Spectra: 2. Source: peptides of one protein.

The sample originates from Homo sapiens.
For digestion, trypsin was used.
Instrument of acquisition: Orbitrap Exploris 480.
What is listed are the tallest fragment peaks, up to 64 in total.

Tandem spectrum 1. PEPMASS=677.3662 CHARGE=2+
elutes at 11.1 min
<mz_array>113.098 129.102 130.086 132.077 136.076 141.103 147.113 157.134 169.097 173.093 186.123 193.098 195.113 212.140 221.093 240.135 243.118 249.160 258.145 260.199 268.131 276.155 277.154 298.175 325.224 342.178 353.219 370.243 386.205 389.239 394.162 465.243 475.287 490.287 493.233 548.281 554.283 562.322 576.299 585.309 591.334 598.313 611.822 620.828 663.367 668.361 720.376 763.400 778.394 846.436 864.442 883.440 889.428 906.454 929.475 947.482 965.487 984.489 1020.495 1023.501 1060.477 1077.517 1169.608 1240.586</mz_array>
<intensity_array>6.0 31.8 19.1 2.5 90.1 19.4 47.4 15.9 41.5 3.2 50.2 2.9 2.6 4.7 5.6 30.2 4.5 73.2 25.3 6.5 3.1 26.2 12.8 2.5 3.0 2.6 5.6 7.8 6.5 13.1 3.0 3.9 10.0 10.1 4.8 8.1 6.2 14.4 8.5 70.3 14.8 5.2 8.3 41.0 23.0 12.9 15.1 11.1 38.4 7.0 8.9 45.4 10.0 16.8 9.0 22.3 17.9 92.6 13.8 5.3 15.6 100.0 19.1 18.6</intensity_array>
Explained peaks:
129.102	y1-H2O
130.086	y1-NH3
136.076	imm. Y
147.113	y1
157.134	a2
258.145	y2-H2O
276.155	y2
353.219	b3-NH3
370.243	b3
389.239	y3
394.162	internal-TYE
490.287	y4
576.299	y9-H2O 2+
585.309	y9 2+
591.334	y5
611.822	y10-H2O 2+
620.828	y10 2+
668.361	precursor-H2O 2+
720.376	y6
763.400	b6
846.436	b7-H2O
864.442	b7
883.440	y7
947.482	b8-H2O
965.487	b8
984.489	y8
1169.608	y9
Peptide: LAK(cam)TYETTLEK
Estimated confidence: 90%

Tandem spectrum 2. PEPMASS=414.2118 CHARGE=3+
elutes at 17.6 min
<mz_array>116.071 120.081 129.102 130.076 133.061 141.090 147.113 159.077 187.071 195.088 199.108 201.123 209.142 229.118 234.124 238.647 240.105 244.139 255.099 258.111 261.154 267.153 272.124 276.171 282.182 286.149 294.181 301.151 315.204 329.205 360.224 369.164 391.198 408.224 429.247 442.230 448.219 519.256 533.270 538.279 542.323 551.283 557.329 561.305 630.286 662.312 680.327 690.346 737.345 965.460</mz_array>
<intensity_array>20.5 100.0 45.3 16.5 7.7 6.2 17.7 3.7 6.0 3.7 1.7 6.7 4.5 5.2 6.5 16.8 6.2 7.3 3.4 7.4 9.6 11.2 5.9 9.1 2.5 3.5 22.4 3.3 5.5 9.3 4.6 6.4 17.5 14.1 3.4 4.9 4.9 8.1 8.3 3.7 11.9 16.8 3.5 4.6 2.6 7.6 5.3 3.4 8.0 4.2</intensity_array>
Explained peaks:
120.081	imm. F
129.102	y1-H2O
130.076	b2-NH3 2+
147.113	y1
159.077	internal-GE-CO
187.071	internal-GE
201.123	internal-DL-CO
229.118	internal-DL
258.111	internal-E(me)N
276.171	b2
294.181	y2
391.198	b3
408.224	y3
533.270	y4-H2O
538.279	y9-H2O 2+
551.283	y4
561.305	b5
662.312	y5-H2O
680.327	y5
690.346	b6
737.345	y6
965.460	y8
Peptide: FKDLGEE(me)NFK
Estimated confidence: 90%

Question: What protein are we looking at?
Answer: Albumin (ALB, P02768).

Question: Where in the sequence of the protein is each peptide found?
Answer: FKDLGEENFK (35-44), LAKTYETTLEK (373-383).

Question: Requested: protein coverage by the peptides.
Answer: 3% of the sequence (21 out of 609 residues).